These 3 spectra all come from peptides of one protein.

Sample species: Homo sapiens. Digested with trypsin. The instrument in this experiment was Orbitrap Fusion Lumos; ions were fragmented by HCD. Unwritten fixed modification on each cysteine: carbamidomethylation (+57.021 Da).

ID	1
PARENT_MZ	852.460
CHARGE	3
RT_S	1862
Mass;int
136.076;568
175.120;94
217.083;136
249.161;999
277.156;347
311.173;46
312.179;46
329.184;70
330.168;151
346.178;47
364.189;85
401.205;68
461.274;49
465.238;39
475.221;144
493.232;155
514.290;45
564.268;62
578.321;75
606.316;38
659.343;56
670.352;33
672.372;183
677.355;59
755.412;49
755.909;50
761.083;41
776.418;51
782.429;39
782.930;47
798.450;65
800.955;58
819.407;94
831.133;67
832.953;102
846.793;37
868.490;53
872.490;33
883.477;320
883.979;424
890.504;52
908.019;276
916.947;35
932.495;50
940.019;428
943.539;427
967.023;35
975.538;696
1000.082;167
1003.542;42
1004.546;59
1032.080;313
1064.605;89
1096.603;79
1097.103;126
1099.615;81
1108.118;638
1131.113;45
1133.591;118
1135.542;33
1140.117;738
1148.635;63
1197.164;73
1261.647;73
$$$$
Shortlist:
  YISELAITTRPHQIIM[Oxidation]PSAIER (confidence 99%)
Marked peaks: 175.12: y1, 672.37: y6, 819.41: y7, 932.50: y8, 782.43: y13²⁺, 832.95: y14²⁺, 883.48: y15²⁺, 940.02: y16²⁺, 975.54: y17²⁺, 1032.08: y18²⁺, 1096.60: y19²⁺, 1140.12: y20²⁺, 277.16: b2, 364.19: b3, 493.23: b4, 606.32: b5, 677.36: b6, 1148.64: b10, 755.91: b13²⁺, 755.41: y7-CH4SO, 401.21: y7-H2O²⁺, 868.49: y8-CH4SO, 514.29: y9-H2O²⁺, 578.32: y10-H2O²⁺, 800.96: y14-CH4SO²⁺, 908.02: y16-CH4SO²⁺, 943.54: y17-CH4SO²⁺, 967.02: y17-NH3²⁺, 1000.08: y18-CH4SO²⁺, 1064.61: y19-CH4SO²⁺, 1108.12: y20-CH4SO²⁺, 1131.11: y20-H2O²⁺, 346.18: b3-H2O, 475.22: b4-H2O, 659.34: b6-H2O, 249.16: a2, 465.24: a4, 831.13: precursor-CH4SO³⁺, 846.79: precursor-NH3³⁺, 217.08: int(SE), 330.17: int(ISE), 136.08: imm Y, 782.93: y13²⁺+i, 883.98: y15²⁺+i, 1097.10: y19²⁺+i

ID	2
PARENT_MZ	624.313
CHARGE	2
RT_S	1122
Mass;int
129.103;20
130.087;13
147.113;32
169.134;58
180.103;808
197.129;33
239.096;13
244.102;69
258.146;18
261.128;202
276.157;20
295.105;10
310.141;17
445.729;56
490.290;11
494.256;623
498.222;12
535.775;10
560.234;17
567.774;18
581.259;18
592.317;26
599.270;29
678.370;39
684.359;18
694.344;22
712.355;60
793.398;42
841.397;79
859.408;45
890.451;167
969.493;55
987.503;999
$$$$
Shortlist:
  LM[Oxidation]PPDSTTIEK (confidence 99%)
Marked peaks: 147.11: y1, 276.16: y2, 490.29: y4, 678.37: y6, 793.40: y7, 890.45: y8, 445.73: y8²⁺, 987.50: y9, 494.26: y9²⁺, 567.77: y10²⁺, 261.13: b2, 129.10: y1-H2O, 130.09: y1-NH3, 258.15: y2-H2O, 969.49: y9-H2O, 535.78: y10-CH4SO²⁺, 197.13: b2-CH4SO, 694.34: b7-CH4SO, 592.32: precursor-CH4SO²⁺, 310.14: int(PPD), 498.22: int(PPDST), 599.27: int(PPDSTT)

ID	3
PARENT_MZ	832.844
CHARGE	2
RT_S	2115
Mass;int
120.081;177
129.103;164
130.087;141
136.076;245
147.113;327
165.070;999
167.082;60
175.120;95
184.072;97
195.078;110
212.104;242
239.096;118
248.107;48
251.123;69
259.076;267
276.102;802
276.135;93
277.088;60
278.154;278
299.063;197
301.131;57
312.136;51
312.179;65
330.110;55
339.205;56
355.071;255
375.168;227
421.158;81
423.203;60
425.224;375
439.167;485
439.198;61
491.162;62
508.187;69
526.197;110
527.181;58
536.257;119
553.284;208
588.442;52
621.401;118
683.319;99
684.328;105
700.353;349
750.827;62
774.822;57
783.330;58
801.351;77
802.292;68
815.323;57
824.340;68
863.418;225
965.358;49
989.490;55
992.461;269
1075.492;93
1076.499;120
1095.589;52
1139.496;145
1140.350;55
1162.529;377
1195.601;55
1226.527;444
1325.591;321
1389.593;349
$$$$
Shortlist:
  M[Oxidation]QYSM[Oxidation]EYFQFMK (confidence 99%)
Marked peaks: 147.11: y1, 278.15: y2, 425.22: y3, 553.28: y4, 700.35: y5, 863.42: y6, 992.46: y7, 1139.50: y8, 1226.53: y9, 1389.59: y10, 276.10: b2, 439.17: b3, 526.20: b4, 129.10: y1-H2O, 130.09: y1-NH3, 536.26: y4-NH3, 683.32: y5-NH3, 1075.49: y8-CH4SO, 1162.53: y9-CH4SO, 1325.59: y10-CH4SO, 212.10: b2-CH4SO, 259.08: b2-NH3, 375.17: b3-CH4SO, 421.16: b3-H2O, 508.19: b4-H2O, 248.11: a2, 824.34: precursor-NH3²⁺, 276.14: int(FQ), 277.09: int(M[Oxidation]E), 423.20: int(FQF), 439.20: int(YFQ), 527.18: int(YSM[Oxidation]E), 120.08: imm F, 136.08: imm Y, 1076.50: y8-CH4SO+i

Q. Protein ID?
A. Ubiquitin carboxyl-terminal hydrolase 9X (USP9X, Q93008).